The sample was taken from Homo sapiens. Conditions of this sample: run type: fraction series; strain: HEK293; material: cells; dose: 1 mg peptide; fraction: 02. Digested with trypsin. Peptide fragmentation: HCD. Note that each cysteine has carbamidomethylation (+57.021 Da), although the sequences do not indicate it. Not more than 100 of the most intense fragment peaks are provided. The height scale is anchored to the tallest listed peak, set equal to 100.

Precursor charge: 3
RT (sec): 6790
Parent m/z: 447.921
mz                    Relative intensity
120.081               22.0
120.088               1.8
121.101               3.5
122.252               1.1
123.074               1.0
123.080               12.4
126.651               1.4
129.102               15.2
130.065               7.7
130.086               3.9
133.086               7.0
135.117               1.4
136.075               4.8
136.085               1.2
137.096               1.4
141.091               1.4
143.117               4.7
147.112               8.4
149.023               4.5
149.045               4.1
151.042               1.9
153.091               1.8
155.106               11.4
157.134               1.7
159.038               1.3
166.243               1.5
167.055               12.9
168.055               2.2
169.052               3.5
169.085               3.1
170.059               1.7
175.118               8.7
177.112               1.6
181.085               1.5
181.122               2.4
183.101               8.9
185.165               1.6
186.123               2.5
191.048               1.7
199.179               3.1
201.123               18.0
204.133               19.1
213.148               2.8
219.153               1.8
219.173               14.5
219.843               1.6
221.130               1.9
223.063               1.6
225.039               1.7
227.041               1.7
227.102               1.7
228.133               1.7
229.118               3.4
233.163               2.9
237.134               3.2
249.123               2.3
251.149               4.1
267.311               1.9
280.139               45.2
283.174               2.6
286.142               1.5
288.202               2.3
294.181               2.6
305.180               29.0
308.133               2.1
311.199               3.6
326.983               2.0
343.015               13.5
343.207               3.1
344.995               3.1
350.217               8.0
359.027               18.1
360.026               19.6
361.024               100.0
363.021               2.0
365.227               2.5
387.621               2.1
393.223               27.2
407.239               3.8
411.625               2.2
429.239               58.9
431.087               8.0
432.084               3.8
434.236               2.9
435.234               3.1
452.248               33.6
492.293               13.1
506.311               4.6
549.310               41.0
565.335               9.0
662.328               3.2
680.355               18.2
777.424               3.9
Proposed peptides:
1. (+43.01)-VHLVGIDIFTGK (99%)
Observed mass: 1340.741 Da
What each peak is: imm F 120.08; y1-H2O 129.10; y1-NH3 130.09; y1 147.11; y2-H2O 186.12; y2 204.13; b2 280.14; y5²⁺ 283.17; y3 305.18; int. HLV 350.22; a3 365.23; b3 393.22; int. HLVG 407.24; y4-H2O 434.24; y4 452.25; b4 492.29; b5 549.31; y5 565.34; y6 680.36; b7 777.42